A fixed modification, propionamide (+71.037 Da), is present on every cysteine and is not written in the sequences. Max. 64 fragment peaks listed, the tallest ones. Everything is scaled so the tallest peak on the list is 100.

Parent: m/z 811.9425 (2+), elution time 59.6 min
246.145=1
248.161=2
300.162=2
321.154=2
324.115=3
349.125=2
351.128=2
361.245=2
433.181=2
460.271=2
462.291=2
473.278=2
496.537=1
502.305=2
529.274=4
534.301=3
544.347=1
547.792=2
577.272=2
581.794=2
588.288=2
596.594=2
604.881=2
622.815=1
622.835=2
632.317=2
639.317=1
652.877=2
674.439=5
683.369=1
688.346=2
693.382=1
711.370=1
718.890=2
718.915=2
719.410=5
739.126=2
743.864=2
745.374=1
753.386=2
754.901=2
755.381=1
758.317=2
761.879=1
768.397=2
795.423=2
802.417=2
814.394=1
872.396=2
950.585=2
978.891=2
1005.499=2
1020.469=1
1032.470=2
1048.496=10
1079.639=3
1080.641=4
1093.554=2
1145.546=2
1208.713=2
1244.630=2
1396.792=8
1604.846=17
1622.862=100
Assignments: y2 +TK = 248.161 | y3 +L = 361.245 | y4 +T = 462.291 | y6 +VL = 674.439 | y8 +YL = 950.585 | y9 +E = 1079.639 | y12++ +NDK = 718.915 | b9 = 1048.496 | b12++ +LTL = 688.346 | y11-H2O++ = 652.877 | b11-H2O = 1244.630 | b11-H2O++ = 622.815 | prec = 1622.862 | y9 M+1 = 1080.641
Rank 1: ADNDKEYLVLTLTK
How sure: 90%
Not ruled out: n/a
PTMs: none
Theoretical neutral mass: 1621.8563 Da
Error: +8.7 ppm
Bonds covered: 8 of 13
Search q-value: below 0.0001
From protein: Phosphatidylinositol 3,4,5-trisphosphate 3-phosphatase and dual-specificity protein phosphatase PTEN (PTEN, P60484)
Position in protein: 309-322
Observed mass: 1621.870 Da

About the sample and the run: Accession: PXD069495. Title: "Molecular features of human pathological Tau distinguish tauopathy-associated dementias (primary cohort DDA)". Derived from Homo sapiens. Sample details: material: cerebral cortex; clinical group: chronic traumatic encephalopathy; extract: sarkosyl-insoluble fraction. Proteins were proteolysed with trypsin. The spectra were recorded on timsTOF Pro.